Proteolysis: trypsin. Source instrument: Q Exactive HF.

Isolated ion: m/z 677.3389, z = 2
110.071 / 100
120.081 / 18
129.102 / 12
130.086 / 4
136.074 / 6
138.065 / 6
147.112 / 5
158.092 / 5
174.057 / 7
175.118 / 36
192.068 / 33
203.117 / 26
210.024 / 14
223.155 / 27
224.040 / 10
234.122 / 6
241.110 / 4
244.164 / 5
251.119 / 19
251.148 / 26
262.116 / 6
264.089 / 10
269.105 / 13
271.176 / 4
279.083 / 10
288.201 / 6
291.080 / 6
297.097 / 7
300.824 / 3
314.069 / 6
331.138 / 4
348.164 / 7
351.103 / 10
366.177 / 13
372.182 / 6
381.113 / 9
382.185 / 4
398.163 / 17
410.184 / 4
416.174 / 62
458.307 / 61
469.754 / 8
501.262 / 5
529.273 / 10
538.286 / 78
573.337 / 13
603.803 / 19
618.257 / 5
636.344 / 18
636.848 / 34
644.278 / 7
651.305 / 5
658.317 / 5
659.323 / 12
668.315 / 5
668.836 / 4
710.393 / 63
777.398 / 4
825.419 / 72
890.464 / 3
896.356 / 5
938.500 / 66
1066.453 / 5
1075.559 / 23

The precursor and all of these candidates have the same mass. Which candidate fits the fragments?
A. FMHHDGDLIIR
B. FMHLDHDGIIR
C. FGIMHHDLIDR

B: FMHLDHDGIIR.

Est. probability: 0.99
Fragment ions: y1 at 175.118; y2 at 288.201; y4 at 458.307; y5 at 573.337; y6 at 710.393; y7 at 825.419; y8 at 938.500; y8²⁺ at 469.754; y9 at 1075.559; y9²⁺ at 538.286; y10²⁺ at 603.803; b3 at 416.174; b5 at 644.278; y1-NH3 at 158.092; y2-NH3 at 271.176; y9-H2O²⁺ at 529.273; b3-H2O at 398.163; a2 at 251.119; internal-HL-CO at 223.155; internal-MH-CO at 241.110; internal-HL at 251.148; internal-MH at 269.105; internal-HLD at 366.177; H immonium at 110.071; F immonium at 120.081